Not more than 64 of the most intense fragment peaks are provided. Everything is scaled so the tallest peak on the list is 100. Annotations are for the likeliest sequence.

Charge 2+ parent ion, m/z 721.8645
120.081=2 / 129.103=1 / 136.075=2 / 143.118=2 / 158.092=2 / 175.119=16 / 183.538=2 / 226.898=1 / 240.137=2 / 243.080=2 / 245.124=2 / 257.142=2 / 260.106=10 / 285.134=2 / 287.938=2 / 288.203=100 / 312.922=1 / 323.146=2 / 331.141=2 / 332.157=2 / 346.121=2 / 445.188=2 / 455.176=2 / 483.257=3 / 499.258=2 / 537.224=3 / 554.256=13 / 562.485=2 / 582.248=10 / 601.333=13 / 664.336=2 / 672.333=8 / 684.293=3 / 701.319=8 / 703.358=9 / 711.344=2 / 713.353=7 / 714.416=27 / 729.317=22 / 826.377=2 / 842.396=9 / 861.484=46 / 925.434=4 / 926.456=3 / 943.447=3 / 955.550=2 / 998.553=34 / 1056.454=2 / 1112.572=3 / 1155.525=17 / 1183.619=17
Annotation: 175.119 y1 +R, 288.203 y2 +I, 601.333 y5 +TPD, 714.416 y6 +I, 861.484 y7 +F, 998.553 y8 +H, 1112.572 y9 +N, 1183.619 y10 +A, 672.333 y11^2+ +C[Carbamidomethyl], 260.106 b2 +VC[Carbamidomethyl], 331.141 b3 +A, 445.188 b4 +N, 582.248 b5 +H, 729.317 b6 +F, 842.396 b7 +I, 943.447 b8 +T, 1155.525 b10 +PD, 158.092 y1-17, 483.257 y4-17, 925.434 b8-18, 554.256 a5, 701.319 a6, 713.353 parent-17^2+, 257.142 internal HF-28, 285.134 internal HF, 323.146 internal ANH, 346.121 internal C[Carbamidomethyl]AN, 120.081 immonium F
First choice: VC[Carbamidomethyl]ANHFITPDIR
Probability: 0.99
Elemental formula: C63H99N19O18S
Precursor error: +0.6 ppm
Observed mass: 1441.714 Da

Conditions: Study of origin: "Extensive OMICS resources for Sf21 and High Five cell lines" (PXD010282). The study covers Spodoptera frugiperda and Trichoplusia ni. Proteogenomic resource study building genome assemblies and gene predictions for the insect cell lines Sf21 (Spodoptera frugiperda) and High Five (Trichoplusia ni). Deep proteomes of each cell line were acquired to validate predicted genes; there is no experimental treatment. Sample details: strain: High Five; material: cells; extract: tryptic peptides, high pH reversed-phase prefractionated; method: MaxQuant Andromeda peak list, HCD FTMS. Protease used: trypsin. The peak lists were processed by MaxQuant, which moves fragments of known charge to their 1+ m/z.